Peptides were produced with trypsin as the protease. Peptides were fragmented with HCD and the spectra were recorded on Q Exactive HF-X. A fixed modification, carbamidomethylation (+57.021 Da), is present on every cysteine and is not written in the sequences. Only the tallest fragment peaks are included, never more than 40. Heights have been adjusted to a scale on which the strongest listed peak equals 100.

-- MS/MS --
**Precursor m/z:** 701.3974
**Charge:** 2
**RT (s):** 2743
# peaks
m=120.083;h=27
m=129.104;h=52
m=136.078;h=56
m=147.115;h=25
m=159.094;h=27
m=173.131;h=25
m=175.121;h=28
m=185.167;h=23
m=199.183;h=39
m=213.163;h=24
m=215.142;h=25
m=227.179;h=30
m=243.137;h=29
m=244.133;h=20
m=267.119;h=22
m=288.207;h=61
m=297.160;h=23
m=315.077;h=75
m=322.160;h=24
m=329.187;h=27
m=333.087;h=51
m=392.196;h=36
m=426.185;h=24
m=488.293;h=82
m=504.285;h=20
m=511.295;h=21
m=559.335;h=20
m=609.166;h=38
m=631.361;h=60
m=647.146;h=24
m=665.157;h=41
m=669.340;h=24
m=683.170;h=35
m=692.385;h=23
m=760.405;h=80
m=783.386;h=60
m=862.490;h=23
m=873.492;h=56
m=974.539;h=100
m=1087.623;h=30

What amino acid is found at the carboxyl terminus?
The residue is arginine (R).

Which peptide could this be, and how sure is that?
VGSALTIEGATLNR (prob. 0.99)

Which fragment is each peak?
974.539 is y9; 760.405 is y7; 631.361 is y6; 873.492 is y8; 129.104 is a2; 1087.623 is y10; 175.121 is y1; 329.187 is internal TLN; 297.160 is b4-H2O; 511.295 is b6-H2O; 244.133 is b3

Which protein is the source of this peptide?
LysR family transcriptional regulator (RAK27_17315, A0AAW9JV67, Carnobacterium maltaromaticum), residues 236 to 249.

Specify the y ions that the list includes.
y1, y6, y7, y8, y9 and y10.

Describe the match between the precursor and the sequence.
Against the calculated m/z of 701.3884, the error is +12.8 ppm.